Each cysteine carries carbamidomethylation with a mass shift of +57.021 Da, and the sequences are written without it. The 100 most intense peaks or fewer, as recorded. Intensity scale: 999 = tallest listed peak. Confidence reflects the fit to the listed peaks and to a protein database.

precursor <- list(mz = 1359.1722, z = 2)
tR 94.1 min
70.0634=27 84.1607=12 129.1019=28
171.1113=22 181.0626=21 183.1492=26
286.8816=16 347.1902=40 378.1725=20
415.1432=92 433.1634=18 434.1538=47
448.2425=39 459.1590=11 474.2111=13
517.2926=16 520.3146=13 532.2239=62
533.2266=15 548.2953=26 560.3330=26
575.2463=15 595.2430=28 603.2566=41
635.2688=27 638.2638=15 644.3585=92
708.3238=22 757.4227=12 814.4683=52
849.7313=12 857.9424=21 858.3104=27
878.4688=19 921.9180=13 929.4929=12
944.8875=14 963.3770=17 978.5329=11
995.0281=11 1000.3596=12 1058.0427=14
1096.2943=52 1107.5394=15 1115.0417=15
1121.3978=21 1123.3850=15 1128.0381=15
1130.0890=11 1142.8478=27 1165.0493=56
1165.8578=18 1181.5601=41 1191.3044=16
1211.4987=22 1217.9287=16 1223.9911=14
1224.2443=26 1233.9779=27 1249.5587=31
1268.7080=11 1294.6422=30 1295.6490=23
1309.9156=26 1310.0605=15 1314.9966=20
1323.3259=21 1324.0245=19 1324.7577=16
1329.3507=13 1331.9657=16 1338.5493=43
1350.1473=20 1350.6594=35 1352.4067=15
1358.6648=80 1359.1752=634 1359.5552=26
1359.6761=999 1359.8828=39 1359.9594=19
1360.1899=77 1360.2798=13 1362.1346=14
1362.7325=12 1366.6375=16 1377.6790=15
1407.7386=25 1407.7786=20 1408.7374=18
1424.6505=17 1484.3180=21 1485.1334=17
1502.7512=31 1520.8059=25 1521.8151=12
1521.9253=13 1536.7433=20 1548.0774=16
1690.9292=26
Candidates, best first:
1. [+42.0106]-STSELACTYAALILHDDGIPITADK (0.90)
PTMs: acetylation on the N-terminus
Formula: C118H189N29O42S
Monoisotopic mass: 2716.3266 Da
Mass error: +1.2 ppm
Matched intensity: 11%
Bond coverage: 7 of 24
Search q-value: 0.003
Protein: 60S acidic ribosomal protein P1-1 (L484_003256, W9RA28)
Position in protein: 2-26
Precursor neutral mass: 2716.330 Da
Ion assignments: 644.3585 = y6; 814.4683 = y8; 929.4929 = y9; 1181.5601 = y11; 1294.6422 = y12; 1407.7386 = y13; 1520.8059 = y14; 1536.7433 = b14; 129.1019 = y1-H2O; 1350.1473 = parent-H2O++; 70.0634 = P immonium; 1295.6490 = y12 iso1; 1350.6594 = parent-H2O++ iso1; 1408.7374 = y13 iso1; 1521.8151 = y14 iso1

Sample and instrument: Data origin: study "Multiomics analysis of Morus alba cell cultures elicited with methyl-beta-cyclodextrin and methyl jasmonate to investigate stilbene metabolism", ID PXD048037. Organism(s): Morus alba. Experimental condition: material: suspension culture cells; extract: total protein, phenol extraction, tryptic digest; time: 48 h. Protein digestion was performed with trypsin. For these measurements the instrument was 6550 iFunnel Q-TOF LC/MS and fragmentation was done by CID.